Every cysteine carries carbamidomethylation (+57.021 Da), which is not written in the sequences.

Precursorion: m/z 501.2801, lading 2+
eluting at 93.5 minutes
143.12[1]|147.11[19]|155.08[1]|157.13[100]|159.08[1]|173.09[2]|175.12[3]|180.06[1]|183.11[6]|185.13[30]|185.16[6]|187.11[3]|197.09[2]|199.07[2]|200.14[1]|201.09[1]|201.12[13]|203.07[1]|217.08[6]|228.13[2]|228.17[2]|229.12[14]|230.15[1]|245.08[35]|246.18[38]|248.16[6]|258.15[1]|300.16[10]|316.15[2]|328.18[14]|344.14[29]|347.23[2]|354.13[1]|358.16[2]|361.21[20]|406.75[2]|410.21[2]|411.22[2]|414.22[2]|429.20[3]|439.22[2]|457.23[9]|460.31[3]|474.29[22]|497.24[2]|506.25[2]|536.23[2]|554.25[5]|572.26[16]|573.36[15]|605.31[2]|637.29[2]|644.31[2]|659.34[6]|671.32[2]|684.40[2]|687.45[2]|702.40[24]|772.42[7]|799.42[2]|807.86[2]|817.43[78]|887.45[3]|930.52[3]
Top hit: ALDEVLDVK (firm)
PTMs: none
Chemical formula: C44H76N10O16
Cleavages seen: 8 of 8
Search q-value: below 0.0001
Protein match: Protein-PII uridylyltransferase (B9G79_09310, A0A1Z3N8I9)
Residues: 346-354
Neutral mass: 1000.546 Da
Residues whose order the peaks leave open: none
Fragment assignments: {"y1": 147.11, "a2": 157.13, "b2": 185.13, "LD-CO internal": 201.12, "DE-CO internal": 217.08, "y2-H2O": 228.17, "LD internal": 229.12, "DE internal": 245.08, "y2": 246.18, "b3": 300.16, "VLD internal": 328.18, "DEV internal": 344.14, "LDE internal": 358.16, "y3": 361.21, "b4": 429.20, "LDEV internal": 457.23, "y4": 474.29, "y5": 573.36, "y6-H2O": 684.40, "y6": 702.40, "y7-H2O": 799.42, "y7": 817.43, "y8": 930.52}

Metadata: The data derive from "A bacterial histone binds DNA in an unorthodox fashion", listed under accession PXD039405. Proteins were subjected to digestion with trypsin. Fragmented using HCD.